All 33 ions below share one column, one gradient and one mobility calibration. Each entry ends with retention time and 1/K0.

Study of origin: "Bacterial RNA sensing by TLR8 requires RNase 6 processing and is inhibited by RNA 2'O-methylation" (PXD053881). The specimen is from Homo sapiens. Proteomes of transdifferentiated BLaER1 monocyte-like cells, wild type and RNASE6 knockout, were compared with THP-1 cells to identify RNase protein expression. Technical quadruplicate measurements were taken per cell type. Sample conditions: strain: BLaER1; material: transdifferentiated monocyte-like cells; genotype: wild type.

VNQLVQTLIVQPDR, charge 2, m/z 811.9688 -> 1/K0 1.035, RT 67.3 min
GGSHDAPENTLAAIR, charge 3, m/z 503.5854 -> 1/K0 0.807, RT 28.5 min
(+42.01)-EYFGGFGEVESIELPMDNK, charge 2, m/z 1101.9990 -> 1/K0 1.204, RT 90.7 min
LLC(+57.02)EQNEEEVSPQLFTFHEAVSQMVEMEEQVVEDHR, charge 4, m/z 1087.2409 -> 1/K0 1.105, RT 92.5 min
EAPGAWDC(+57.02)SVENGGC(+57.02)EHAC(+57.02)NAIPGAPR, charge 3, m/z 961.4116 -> 1/K0 0.974, RT 49.9 min
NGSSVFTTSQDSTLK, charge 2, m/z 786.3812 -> 1/K0 1.016, RT 32.8 min
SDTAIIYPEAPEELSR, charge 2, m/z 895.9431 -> 1/K0 1.057, RT 62.7 min
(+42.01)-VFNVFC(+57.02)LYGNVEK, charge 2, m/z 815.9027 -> 1/K0 1.060, RT 92.3 min
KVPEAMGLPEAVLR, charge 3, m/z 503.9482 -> 1/K0 0.841, RT 61.5 min
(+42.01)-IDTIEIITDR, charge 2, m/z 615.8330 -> 1/K0 0.917, RT 75.2 min
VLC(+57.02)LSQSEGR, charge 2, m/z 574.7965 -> 1/K0 0.897, RT 21.9 min
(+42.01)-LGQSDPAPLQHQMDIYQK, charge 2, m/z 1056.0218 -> 1/K0 1.190, RT 57.5 min
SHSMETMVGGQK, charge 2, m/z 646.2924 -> 1/K0 0.928, RT 10.0 min
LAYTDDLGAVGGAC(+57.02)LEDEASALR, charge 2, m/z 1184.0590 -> 1/K0 1.244, RT 78.8 min
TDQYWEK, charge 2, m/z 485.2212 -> 1/K0 0.817, RT 16.2 min
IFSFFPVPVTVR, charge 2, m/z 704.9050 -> 1/K0 0.964, RT 87.7 min
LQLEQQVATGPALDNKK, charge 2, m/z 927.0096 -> 1/K0 1.136, RT 39.2 min
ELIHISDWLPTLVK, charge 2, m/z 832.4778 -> 1/K0 1.082, RT 86.8 min
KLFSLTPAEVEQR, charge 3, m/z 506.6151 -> 1/K0 0.793, RT 50.6 min
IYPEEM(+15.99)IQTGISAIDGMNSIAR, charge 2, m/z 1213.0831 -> 1/K0 1.301, RT 82.7 min
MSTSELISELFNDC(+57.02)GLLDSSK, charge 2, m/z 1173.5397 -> 1/K0 1.257, RT 93.7 min
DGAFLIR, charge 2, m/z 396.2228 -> 1/K0 0.719, RT 43.1 min
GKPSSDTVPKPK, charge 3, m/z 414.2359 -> 1/K0 0.730, RT 5.7 min
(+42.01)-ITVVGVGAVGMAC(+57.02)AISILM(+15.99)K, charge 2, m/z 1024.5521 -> 1/K0 1.343, RT 95.3 min
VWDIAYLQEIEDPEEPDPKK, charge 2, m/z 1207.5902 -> 1/K0 1.347, RT 79.6 min
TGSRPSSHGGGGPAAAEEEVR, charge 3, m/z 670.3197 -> 1/K0 0.830, RT 8.0 min
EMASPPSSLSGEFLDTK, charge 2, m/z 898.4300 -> 1/K0 1.110, RT 66.7 min
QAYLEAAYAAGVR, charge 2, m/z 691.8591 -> 1/K0 0.977, RT 51.6 min
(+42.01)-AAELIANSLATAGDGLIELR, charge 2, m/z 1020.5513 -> 1/K0 1.276, RT 91.0 min
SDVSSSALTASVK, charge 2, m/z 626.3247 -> 1/K0 0.945, RT 28.6 min
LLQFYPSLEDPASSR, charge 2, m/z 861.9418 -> 1/K0 1.070, RT 73.6 min
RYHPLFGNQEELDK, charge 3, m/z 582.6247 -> 1/K0 0.833, RT 27.9 min
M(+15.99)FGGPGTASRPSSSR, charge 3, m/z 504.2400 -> 1/K0 0.826, RT 8.8 min